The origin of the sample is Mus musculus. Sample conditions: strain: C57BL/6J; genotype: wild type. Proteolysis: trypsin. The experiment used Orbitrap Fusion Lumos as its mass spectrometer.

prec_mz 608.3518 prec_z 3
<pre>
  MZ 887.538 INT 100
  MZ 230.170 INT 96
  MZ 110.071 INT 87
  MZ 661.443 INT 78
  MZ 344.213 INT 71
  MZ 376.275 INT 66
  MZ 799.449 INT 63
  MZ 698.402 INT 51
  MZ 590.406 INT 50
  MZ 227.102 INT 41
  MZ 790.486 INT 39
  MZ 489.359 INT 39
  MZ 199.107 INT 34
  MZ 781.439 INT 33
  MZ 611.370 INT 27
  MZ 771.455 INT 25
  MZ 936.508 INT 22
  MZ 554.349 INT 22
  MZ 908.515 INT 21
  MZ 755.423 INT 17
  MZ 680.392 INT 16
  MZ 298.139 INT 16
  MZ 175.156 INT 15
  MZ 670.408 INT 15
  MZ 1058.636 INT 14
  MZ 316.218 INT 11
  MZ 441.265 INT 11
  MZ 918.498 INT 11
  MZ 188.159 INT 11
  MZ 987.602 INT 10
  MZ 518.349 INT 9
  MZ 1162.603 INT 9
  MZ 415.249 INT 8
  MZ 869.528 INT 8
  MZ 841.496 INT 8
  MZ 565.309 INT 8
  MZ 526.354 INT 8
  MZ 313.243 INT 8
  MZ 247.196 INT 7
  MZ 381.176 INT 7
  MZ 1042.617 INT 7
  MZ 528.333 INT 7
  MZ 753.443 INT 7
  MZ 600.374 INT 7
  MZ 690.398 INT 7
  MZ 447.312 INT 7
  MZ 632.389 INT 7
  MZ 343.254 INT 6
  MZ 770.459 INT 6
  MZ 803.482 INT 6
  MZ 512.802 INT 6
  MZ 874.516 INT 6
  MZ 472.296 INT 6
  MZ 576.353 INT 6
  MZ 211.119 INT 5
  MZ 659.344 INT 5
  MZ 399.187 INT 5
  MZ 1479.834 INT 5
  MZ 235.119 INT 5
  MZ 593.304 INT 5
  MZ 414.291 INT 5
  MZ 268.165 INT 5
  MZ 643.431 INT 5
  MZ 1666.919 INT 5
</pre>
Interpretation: (+229.16)-NPLGSTHPEATLK(+229.16)
Match confidence: almost certain
Calculated mass: 1822.0354 Da
Precursor error: -1.0 ppm
Share of listed intensity explained: 83%
Observed mass: 1822.034 Da
Fragment assignments: 110.071 [imm H] | 199.107 [internal-PE-CO] | 227.102 [internal-PE] | 230.170 [tag ion] | 235.119 [internal-HP] | 268.165 [internal-PLG] | 298.139 [internal-PEA] | 316.218 [a1] | 344.213 [b1] | 376.275 [y1] | 399.187 [internal-PEAT] | 441.265 [b2] | 489.359 [y2] | 512.802 [y7^2] | 526.354 [a3] | 554.349 [b3] | 590.406 [y3] | 593.304 [internal-PLGSTH] | 611.370 [b4] | 643.431 [y4-H2O] | 661.443 [y4] | 670.408 [a5] | 680.392 [b5-H2O] | 698.402 [b5] | 771.455 [a6] | 781.439 [b6-H2O] | 790.486 [y5] | 799.449 [b6] | 869.528 [y6-H2O] | 887.538 [y6] | 908.515 [a7] | 918.498 [b7-H2O] | 936.508 [b7] | 1162.603 [b9] | 1479.834 [y12]